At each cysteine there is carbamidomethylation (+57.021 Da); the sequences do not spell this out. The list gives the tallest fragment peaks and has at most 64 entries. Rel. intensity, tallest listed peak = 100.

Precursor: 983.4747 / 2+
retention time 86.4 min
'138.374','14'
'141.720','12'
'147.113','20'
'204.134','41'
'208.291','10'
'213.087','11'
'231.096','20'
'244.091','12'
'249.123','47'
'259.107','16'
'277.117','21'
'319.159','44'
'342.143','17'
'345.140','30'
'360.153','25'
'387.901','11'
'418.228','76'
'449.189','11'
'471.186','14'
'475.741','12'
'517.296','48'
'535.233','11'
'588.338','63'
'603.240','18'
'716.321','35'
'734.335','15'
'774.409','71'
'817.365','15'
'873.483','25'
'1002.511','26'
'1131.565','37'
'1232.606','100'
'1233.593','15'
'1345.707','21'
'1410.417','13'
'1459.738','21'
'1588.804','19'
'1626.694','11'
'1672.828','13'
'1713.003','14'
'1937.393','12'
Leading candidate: EFTENLTEEVWAVVDGK
Est. probability: 99%
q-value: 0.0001 | From protein: ABC transporter domain-containing protein (ASPBRDRAFT_29354, A0A1L9UKX1) | Order taken from the database: E1-F2
What each peak is: 147.113: y1, 204.134: y2, 213.087: int TE-H2O, 231.096: int TE, 244.091: int EN, 249.123: a2, 259.107: b2-H2O, 277.117: b2, 319.159: y3, 345.140: int TEN, 360.153: b3-H2O, 418.228: y4, 517.296: y5, 588.338: y6, 603.240: b5-H2O, 716.321: b6-H2O, 734.335: b6, 774.409: y7, 817.365: b7-H2O, 873.483: y8, 1002.511: y9, 1131.565: y10, 1232.606: y11, 1345.707: y12, 1459.738: y13, 1588.804: y14, 1672.828: y15-NH3

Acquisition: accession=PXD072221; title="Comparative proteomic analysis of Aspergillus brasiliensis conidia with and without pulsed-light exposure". Source species: Aspergillus brasiliensis CBS 101740. Sample conditions: strain: CBS 101740; material: conidia; treatment: untreated control; dose: 0 J/cm2. Proteolysis was carried out with trypsin. Recorded on Q Exactive HF.